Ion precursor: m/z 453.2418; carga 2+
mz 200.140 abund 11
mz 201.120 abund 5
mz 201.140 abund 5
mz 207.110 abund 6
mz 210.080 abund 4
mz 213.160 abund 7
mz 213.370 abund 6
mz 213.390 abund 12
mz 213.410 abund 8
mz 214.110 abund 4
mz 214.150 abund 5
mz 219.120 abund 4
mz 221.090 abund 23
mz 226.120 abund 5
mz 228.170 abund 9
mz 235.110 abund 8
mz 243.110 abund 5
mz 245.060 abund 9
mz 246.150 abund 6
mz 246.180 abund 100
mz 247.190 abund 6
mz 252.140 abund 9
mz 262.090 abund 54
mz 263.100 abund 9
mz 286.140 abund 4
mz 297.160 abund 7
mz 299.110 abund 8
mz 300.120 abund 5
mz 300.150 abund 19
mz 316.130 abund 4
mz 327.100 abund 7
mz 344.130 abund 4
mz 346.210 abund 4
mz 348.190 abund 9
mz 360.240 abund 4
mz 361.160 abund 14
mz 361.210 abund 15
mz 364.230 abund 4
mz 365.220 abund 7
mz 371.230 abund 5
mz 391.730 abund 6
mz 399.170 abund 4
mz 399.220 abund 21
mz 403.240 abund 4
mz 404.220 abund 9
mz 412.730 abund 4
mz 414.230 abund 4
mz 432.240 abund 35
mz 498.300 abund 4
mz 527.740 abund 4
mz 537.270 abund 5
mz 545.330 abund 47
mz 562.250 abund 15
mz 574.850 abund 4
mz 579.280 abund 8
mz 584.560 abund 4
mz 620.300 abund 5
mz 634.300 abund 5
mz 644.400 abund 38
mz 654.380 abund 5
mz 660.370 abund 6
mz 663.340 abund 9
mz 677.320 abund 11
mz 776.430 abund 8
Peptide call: NM(ox)VIADVK
Conf.: very high, 99%
Modified residues: oxidation on M2
Formula: C38H68N10O13S
Calculated mass: 904.4688 Da
Precursor error: +0.3 ppm
Matched intensity: 48%
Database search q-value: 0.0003
Neutral mass: 904.469 Da
Order taken from the database: N1-M2, V7-K8
Annotation:
246.180 y2
262.090 b2
545.330 y5
644.400 y6
432.240 y4
361.210 y3
361.160 b3
245.060 b2-NH3
228.170 y2-H2O
213.160 internal VI
286.140 internal ADV
344.130 b3-NH3
414.230 y4-H2O

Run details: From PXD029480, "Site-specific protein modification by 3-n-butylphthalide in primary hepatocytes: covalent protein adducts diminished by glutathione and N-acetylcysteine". The sample is from Rattus norvegicus. The peptides result from digestion with trypsin. Instrument for these spectra: Q Exactive HF-X.